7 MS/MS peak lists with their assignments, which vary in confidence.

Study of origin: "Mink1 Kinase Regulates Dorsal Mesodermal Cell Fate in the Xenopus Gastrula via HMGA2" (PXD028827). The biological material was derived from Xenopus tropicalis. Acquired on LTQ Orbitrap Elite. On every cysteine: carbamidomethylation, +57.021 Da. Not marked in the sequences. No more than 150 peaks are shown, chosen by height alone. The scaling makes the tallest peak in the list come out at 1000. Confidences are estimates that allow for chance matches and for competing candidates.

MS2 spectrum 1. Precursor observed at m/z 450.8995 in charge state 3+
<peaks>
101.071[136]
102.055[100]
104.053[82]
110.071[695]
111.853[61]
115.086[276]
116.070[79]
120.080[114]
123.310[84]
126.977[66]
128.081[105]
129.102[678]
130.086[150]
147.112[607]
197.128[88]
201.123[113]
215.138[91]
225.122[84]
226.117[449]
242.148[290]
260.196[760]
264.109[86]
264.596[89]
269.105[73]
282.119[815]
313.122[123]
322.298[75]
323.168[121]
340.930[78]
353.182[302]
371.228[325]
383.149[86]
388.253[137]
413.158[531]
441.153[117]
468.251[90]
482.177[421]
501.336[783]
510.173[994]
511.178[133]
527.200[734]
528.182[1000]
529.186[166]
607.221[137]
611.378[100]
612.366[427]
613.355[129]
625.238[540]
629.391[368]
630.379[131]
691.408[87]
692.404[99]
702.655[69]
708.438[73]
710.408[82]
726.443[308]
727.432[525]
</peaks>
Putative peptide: SGHMN[Deamidated]PPQIQLK
Certainty: 50%
Next best: SGHMNPPQ[Deamidated]IQLK (confidence 45%)
The site of the modification is ambiguous.
Peak annotations for the leading candidate:
y1 +K: 147.112
y2 +L: 260.196
y3 +Q: 388.253
y4 +I: 501.336
y5 +Q: 629.391
y6 +P: 726.443
b3 +SGH: 282.119
b4 +M: 413.158
b5 +N[Deamidated]: 528.182
b5(2+): 264.596
b6 +P: 625.238
b6(2+): 313.122
y1-H2O: 129.102
y1-NH3: 130.086
y3-NH3: 371.228
y5-NH3: 612.366
b3-H2O: 264.109
b5-H2O: 510.173
b6-H2O: 607.221
int(PQ): 226.117
int(QI): 242.148
int(HM): 269.105
int(PPQ): 323.168
int(GHMN[Deamidated]): 441.153
imm. Q: 101.071
imm. M: 104.053
imm. H: 110.071
b5-H2O 13C: 511.178
b5 13C: 529.186

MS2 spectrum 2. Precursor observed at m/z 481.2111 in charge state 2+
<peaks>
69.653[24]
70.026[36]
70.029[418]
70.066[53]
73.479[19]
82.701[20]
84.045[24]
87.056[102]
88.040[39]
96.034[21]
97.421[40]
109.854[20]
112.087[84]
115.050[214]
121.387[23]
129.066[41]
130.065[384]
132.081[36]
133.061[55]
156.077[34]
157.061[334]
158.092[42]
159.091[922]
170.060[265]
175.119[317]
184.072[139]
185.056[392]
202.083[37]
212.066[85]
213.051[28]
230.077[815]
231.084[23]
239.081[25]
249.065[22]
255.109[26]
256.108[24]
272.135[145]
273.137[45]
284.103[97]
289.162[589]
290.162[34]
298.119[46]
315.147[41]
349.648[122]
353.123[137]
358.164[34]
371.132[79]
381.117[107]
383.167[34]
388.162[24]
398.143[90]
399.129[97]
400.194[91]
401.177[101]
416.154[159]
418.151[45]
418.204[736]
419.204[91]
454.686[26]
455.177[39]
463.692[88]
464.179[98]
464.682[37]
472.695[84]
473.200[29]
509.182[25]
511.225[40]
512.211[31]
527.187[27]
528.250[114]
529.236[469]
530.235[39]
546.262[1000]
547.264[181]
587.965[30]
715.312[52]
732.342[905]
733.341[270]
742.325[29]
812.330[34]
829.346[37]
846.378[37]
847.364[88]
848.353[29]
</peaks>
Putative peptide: NN[Deamidated]WQENR
Certainty: 55%
Next best: N[Deamidated]NWQENR (confidence 40%)
The site of the modification is ambiguous.
Peak annotations for the leading candidate:
y1 +R: 175.119
y2 +N: 289.162
y3 +E: 418.204
y4 +Q: 546.262
y5 +W: 732.342
y6 +N[Deamidated]: 847.364
b2 +NN[Deamidated]: 230.077
b3 +W: 416.154
y1-NH3: 158.092
y2-NH3: 272.135
y3-H2O: 400.194
y3-NH3: 401.177
y4-H2O: 528.250
y4-NH3: 529.236
y5-NH3: 715.312
y5-NH3(2+): 358.164
b2-H2O: 212.066
b2-NH3: 213.051
b3-H2O: 398.143
b3-NH3: 399.129
b4-NH3: 527.187
a1: 87.056
a2: 202.083
a3: 388.162
p-NH3(2+): 472.695
int(WQ): 315.147
imm. E-H2O: 84.045
imm. R-NH3: 112.087
imm. W: 159.091
b2 13C: 231.084
y2-NH3 13C: 273.137
y2 13C: 290.162
y3 13C: 419.204
p-NH3(2+) 13C: 473.200
y4-NH3 13C: 530.235
y4 13C: 547.264
y5 13C: 733.341
y6 13C: 848.353

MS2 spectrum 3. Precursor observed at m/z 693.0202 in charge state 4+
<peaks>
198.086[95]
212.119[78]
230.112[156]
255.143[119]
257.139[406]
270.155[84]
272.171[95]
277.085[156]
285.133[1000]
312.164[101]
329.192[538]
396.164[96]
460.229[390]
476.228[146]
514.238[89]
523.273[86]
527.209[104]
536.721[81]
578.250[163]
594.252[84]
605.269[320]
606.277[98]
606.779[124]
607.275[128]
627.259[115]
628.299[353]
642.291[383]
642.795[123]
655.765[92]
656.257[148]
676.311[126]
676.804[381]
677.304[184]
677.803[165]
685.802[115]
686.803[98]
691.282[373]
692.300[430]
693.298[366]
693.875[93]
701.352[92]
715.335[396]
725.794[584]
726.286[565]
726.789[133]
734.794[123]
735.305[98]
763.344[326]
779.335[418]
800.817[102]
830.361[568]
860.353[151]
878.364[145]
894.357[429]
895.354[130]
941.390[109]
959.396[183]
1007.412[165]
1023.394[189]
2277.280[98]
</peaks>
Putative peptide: HFES[Phospho]TGRASAEGASM[Oxidation]M[Oxidation]EDSSEMGPR
Certainty: 60%
Next best: HFES[Phospho]TGRASAEGASMM[Oxidation]EDSSEM[Oxidation]GPR (confidence 15%); HFES[Phospho]TGRASAEGASM[Oxidation]MEDSSEM[Oxidation]GPR (confidence 10%); HFESTGRAS[Phospho]AEGASM[Oxidation]MEDSSEM[Oxidation]GPR (confidence 5%)
The site of the modification is ambiguous.
Peak annotations for the leading candidate:
y2 +PR: 272.171
y3 +G: 329.192
y4 +M: 460.229
y6 +SE: 676.311
y7 +S: 763.344
y8 +D: 878.364
y9 +E: 1007.412
b2 +HF: 285.133
b9(2+): 527.209
b11(2+) +AE: 627.259
b12(2+) +G: 655.765
b13(2+) +A: 691.282
b14(2+) +S: 734.794
y2-NH3: 255.143
y3-NH3: 312.164
y8-H2O: 860.353
b3-H2O: 396.164
b11-H3PO4(2+): 578.250
b12-H3PO4(2+): 606.779
b13-H3PO4(2+): 642.291
b14-H3PO4(2+): 685.802
b14-H2O(2+): 725.794
b14-NH3(2+): 726.286
a2: 257.139
int(ASA): 230.112
int(M[Oxidation]E): 277.085
b12-H3PO4(2+) 13C: 607.275
b13-H3PO4(2+) 13C: 642.795
b12(2+) 13C: 656.257
b14-NH3(2+) 13C: 726.789
b14(2+) 13C: 735.305

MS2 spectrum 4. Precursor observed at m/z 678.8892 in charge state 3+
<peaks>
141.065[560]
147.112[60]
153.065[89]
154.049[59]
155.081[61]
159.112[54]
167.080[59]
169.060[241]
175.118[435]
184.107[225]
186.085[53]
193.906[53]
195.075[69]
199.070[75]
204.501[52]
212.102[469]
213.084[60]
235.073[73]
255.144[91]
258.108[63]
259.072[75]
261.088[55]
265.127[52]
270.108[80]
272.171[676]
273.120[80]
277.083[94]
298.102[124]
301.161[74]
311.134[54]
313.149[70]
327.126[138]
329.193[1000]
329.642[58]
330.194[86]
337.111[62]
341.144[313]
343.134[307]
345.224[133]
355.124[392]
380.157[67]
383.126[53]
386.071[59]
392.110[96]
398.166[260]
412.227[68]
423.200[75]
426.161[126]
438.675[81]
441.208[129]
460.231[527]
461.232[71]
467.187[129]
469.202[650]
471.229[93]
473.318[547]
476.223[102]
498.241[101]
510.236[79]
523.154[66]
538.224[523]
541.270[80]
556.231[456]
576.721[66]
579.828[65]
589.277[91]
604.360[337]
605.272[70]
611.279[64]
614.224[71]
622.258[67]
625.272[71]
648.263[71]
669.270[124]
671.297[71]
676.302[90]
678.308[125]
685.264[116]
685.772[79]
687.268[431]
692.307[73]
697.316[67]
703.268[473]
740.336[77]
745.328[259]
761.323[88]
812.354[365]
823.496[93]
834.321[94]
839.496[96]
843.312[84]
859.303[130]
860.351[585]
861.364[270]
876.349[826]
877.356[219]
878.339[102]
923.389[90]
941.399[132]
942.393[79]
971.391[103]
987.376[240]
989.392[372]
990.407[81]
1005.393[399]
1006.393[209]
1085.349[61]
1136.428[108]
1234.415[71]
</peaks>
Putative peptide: AS[Phospho]AEGASM[Oxidation]MEDS[Phospho]SEM[Oxidation]GPR
Certainty: 35%
Next best: AS[Phospho]AEGASMM[Oxidation]EDS[Phospho]SEM[Oxidation]GPR (confidence 30%); AS[Phospho]AEGASM[Oxidation]M[Oxidation]EDS[Phospho]SEMGPR (confidence 30%)
The site of the modification is ambiguous.
Peak annotations for the leading candidate:
y1 +R: 175.118
y2 +P: 272.171
y3 +G: 329.193
y4 +M[Oxidation]: 476.223
y5 +E: 605.272
y6 +S: 692.307
y7 +S[Phospho]: 859.303
y10 +MED: 1234.415
y2-NH3: 255.144
y4-CH4SO: 412.227
y5-CH4SO: 541.270
y7-H3PO4: 761.323
y8-H3PO4: 876.349
y8-H3PO4(2+): 438.675
y9-H3PO4: 1005.393
y9-H2O: 1085.349
y10-H3PO4: 1136.428
b2-H3PO4: 141.065
b3-H3PO4: 212.102
b4-H3PO4: 341.144
b5-H3PO4: 398.166
b6-H3PO4: 469.202
b7-H3PO4: 556.231
b8-H3PO4: 703.268
b9-H3PO4: 834.321
int(GP): 155.081
int(SM[Oxidation]): 235.073
int(AEG): 258.108
int(EM[Oxidation]-H2O): 259.072
int(ME): 261.088
int(EM[Oxidation]): 277.083
int(M[Oxidation]MED): 523.154
y3 13C: 330.194
y8-H3PO4 13C: 877.356
y9-H3PO4 13C: 1006.393

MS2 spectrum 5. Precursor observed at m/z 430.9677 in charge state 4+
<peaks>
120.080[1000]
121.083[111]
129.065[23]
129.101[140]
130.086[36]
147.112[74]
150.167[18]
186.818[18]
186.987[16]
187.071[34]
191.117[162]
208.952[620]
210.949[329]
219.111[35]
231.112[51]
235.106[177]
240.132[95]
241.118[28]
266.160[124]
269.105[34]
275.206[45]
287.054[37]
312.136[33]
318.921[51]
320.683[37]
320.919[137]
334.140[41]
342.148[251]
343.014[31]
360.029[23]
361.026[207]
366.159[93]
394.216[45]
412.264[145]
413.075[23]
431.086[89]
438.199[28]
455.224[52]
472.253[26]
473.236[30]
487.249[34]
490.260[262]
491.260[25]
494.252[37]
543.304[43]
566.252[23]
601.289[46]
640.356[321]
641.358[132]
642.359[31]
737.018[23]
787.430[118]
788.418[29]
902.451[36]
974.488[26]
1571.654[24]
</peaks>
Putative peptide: KQ[Deamidated]NTQFADFPMHKK
Certainty: 50%
Next best: KQN[Deamidated]TQFADFPMHKK (confidence 35%); KQNTQ[Deamidated]FADFPMHKK (confidence 10%)
The site of the modification is ambiguous.
Peak annotations for the leading candidate:
y1 +K: 147.112
y2 +K: 275.206
y3 +H: 412.264
y4 +M: 543.304
y5 +P: 640.356
y5(2+): 320.683
y6 +F: 787.430
y6(2+): 394.216
y7 +D: 902.451
y8(2+) +A: 487.249
b4: 473.236
b5 +Q: 601.289
y1-H2O: 129.101
y1-NH3: 130.086
b2-H2O: 240.132
b2-NH3: 241.118
b4-H2O: 455.224
int(AD): 187.071
int(FA-CO): 191.117
int(FA): 219.111
int(HK): 266.160
int(MH): 269.105
int(FAD): 334.140
int(PMH): 366.159
int(PMHK): 494.252
imm. F: 120.080
imm. F 13C: 121.083
y5 13C: 641.358
y5 13C2: 642.359

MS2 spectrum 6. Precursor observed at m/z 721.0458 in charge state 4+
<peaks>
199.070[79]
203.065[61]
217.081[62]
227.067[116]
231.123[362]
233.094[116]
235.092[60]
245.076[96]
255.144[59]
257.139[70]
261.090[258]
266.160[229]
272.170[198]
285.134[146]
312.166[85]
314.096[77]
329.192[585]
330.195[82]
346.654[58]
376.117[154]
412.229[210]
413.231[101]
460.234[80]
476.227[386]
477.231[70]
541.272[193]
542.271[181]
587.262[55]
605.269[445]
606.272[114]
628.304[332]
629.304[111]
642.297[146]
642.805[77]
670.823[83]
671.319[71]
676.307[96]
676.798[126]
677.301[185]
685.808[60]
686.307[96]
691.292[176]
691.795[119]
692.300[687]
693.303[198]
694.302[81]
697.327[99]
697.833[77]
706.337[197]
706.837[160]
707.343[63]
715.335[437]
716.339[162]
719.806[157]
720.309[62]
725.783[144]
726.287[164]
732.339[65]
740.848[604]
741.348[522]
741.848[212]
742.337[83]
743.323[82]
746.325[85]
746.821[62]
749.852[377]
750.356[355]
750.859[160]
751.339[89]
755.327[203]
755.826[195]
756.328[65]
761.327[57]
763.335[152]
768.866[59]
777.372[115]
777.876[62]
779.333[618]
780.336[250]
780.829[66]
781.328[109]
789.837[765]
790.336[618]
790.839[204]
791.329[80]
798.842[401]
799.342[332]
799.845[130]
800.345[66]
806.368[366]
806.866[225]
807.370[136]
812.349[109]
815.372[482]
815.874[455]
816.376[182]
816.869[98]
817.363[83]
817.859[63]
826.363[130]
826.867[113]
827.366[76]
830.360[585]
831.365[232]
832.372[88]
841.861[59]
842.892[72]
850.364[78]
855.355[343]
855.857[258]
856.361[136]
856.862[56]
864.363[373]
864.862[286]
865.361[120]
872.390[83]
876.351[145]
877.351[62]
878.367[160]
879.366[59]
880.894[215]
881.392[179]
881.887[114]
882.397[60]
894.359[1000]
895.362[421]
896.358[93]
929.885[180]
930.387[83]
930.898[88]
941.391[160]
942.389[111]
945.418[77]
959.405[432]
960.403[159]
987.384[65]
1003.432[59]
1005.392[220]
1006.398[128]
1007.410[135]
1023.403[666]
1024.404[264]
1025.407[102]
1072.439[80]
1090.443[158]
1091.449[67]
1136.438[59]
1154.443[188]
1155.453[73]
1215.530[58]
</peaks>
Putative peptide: KHFESTGRAS[Phospho]AEGASMMEDSSEM[Oxidation]GPR
Certainty: 80%
Next best: KHFES[Phospho]TGRASAEGASMMEDSSEM[Oxidation]GPR (confidence 10%); KHFEST[Phospho]GRASAEGASMMEDSSEM[Oxidation]GPR (confidence 5%)
The site of the modification is ambiguous.
Peak annotations for the leading candidate:
y2 +PR: 272.170
y3 +G: 329.192
y4 +M[Oxidation]: 476.227
y5 +E: 605.269
y6 +S: 692.300
y6(2+): 346.654
y7 +S: 779.333
y8 +D: 894.359
y9 +E: 1023.403
y10 +M: 1154.443
b2 +KH: 266.160
b12(2+): 691.292
b14(2+) +GA: 755.327
b15(2+) +S: 798.842
b16(2+) +M: 864.363
b17(2+) +M: 929.885
y2-NH3: 255.144
y3-NH3: 312.166
y4-CH4SO: 412.229
y5-CH4SO: 541.272
y5-H2O: 587.262
y6-CH4SO: 628.304
y7-CH4SO: 715.335
y7-H2O: 761.327
y8-CH4SO: 830.360
y8-H2O: 876.351
y9-CH4SO: 959.405
y9-H2O: 1005.392
y10-CH4SO: 1090.443
y10-H2O: 1136.438
b13-H3PO4(2+): 670.823
b14-H3PO4(2+): 706.337
b14-H2O(2+): 746.325
b15-H3PO4(2+): 749.852
b15-H2O(2+): 789.837
b16-H3PO4(2+): 815.372
b16-H2O(2+): 855.355
b17-H3PO4(2+): 880.894
b18-H3PO4(2+): 945.418
int(ES-H2O): 199.070
int(DS): 203.065
int(ES): 217.081
int(ED-H2O): 227.067
int(ME-CO): 233.094
int(ED): 245.076
int(HF-CO): 257.139
int(ME): 261.090
int(HF): 285.134
int(MED): 376.117
y3 13C: 330.195
y4-CH4SO 13C: 413.231
y4 13C: 477.231
y5 13C: 606.272
y6-CH4SO 13C: 629.304
b13-H3PO4(2+) 13C: 671.319
b12(2+) 13C: 691.795
y6 13C: 693.303
y6 13C2: 694.302
b14-H3PO4(2+) 13C: 706.837
b14-H3PO4(2+) 13C2: 707.343
y7-CH4SO 13C: 716.339
b14-H2O(2+) 13C: 746.821
b15-H3PO4(2+) 13C: 750.356
b15-H3PO4(2+) 13C2: 750.859
b14(2+) 13C: 755.826
b14(2+) 13C2: 756.328
y7 13C: 780.336
y7 13C2: 781.328
b15-H2O(2+) 13C: 790.336
b15-H2O(2+) 13C2: 790.839
b15-H2O(2+) 13C3: 791.329
b15(2+) 13C: 799.342
b15(2+) 13C2: 799.845
b15(2+) 13C3: 800.345
b16-H3PO4(2+) 13C: 815.874
b16-H3PO4(2+) 13C2: 816.376
b16-H3PO4(2+) 13C3: 816.869
y8-CH4SO 13C: 831.365
y8-CH4SO 13C2: 832.372
b16-H2O(2+) 13C: 855.857
b16-H2O(2+) 13C2: 856.361
b16-H2O(2+) 13C3: 856.862
b16(2+) 13C: 864.862
b16(2+) 13C2: 865.361
y8-H2O 13C: 877.351
b17-H3PO4(2+) 13C: 881.392
b17-H3PO4(2+) 13C2: 881.887
b17-H3PO4(2+) 13C3: 882.397
y8 13C: 895.362
y8 13C2: 896.358
b17(2+) 13C: 930.387
b17(2+) 13C2: 930.898
y9-CH4SO 13C: 960.403
y9-H2O 13C: 1006.398
y9-H2O 13C2: 1007.410
y9 13C: 1024.404
y9 13C2: 1025.407
y10-CH4SO 13C: 1091.449
y10 13C: 1155.453

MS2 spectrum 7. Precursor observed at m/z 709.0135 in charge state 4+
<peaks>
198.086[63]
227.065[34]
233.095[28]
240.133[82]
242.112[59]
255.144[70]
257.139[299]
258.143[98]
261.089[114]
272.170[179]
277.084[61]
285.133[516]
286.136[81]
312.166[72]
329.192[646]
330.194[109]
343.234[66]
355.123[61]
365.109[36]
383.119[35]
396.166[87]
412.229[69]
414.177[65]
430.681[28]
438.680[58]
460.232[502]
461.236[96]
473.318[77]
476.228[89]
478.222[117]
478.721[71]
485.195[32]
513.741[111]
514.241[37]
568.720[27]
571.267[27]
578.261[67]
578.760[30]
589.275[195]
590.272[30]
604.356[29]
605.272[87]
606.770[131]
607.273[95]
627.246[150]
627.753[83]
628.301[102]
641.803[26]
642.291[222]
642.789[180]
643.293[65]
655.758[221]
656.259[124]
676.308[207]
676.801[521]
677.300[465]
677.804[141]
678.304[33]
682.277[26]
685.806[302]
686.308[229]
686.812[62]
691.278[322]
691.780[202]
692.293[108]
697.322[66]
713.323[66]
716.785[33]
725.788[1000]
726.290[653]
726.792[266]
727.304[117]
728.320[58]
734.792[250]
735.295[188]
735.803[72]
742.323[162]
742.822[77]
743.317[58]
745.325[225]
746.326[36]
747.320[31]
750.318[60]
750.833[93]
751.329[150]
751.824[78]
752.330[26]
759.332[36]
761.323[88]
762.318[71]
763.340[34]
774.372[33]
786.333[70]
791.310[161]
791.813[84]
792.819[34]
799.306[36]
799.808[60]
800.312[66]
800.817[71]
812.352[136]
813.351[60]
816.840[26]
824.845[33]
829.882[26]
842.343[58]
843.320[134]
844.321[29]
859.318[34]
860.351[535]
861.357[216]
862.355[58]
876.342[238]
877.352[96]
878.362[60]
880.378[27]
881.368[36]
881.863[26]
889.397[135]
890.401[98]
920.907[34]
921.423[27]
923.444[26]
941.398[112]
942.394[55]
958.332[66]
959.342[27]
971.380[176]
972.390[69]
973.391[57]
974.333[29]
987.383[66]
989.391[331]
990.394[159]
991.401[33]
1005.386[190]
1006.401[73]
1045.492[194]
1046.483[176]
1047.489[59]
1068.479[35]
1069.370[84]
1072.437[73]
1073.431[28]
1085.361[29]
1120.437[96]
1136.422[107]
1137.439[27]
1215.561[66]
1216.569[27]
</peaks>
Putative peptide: HFES[Phospho]TGRASAEGASMM[Oxidation]EDS[Phospho]SEMGPR
Certainty: 98%
Next best: none found
Peak annotations:
y2 +PR: 272.170
y3 +G: 329.192
y4 +M: 460.232
y5 +E: 589.275
y6 +S: 676.308
y8 +DS[Phospho]: 958.332
b2 +HF: 285.133
b3 +E: 414.177
b11(2+): 627.246
b12(2+) +G: 655.758
b13(2+) +A: 691.278
b14(2+) +S: 734.792
b15(2+) +M: 800.312
y2-NH3: 255.144
y3-NH3: 312.166
y5-H2O: 571.267
y7-H3PO4: 745.325
y8-H3PO4: 860.351
y8-H3PO4(2+): 430.681
y9-H3PO4: 989.391
y9-H2O: 1069.370
y10-H3PO4: 1136.422
y10-H3PO4(2+): 568.720
b3-H2O: 396.166
b9-H3PO4(2+): 478.222
b10-H3PO4(2+): 513.741
b11-H3PO4(2+): 578.261
b12-H3PO4(2+): 606.770
b13-H3PO4(2+): 642.291
b13-H2O(2+): 682.277
b14-H3PO4(2+): 685.806
b14-H2O(2+): 725.788
b15-H3PO4(2+): 751.329
b15-H2O(2+): 791.310
b16-H3PO4(2+): 824.845
a2: 257.139
int(EM-CO): 233.095
int(EM): 261.089
int(M[Oxidation]E): 277.084
a2 13C: 258.143
b2 13C: 286.136
y3 13C: 330.194
y4 13C: 461.236
b9-H3PO4(2+) 13C: 478.721
b10-H3PO4(2+) 13C: 514.241
b11-H3PO4(2+) 13C: 578.760
y5 13C: 590.272
b12-H3PO4(2+) 13C: 607.273
b11(2+) 13C: 627.753
b13-H3PO4(2+) 13C: 642.789
b13-H3PO4(2+) 13C2: 643.293
b12(2+) 13C: 656.259
b14-H3PO4(2+) 13C: 686.308
b14-H3PO4(2+) 13C2: 686.812
b13(2+) 13C: 691.780
b13(2+) 13C2: 692.293
b14-H2O(2+) 13C: 726.290
b14-H2O(2+) 13C2: 726.792
b14-H2O(2+) 13C3: 727.304
b14(2+) 13C: 735.295
b14(2+) 13C2: 735.803
y7-H3PO4 13C: 746.326
y7-H3PO4 13C2: 747.320
b15-H3PO4(2+) 13C: 751.824
b15-H3PO4(2+) 13C2: 752.330
b15-H2O(2+) 13C: 791.813
b15(2+) 13C: 800.817
y8-H3PO4 13C: 861.357
y8-H3PO4 13C2: 862.355
y8 13C: 959.342
y9-H3PO4 13C: 990.394
y9-H3PO4 13C2: 991.401
y10-H3PO4 13C: 1137.439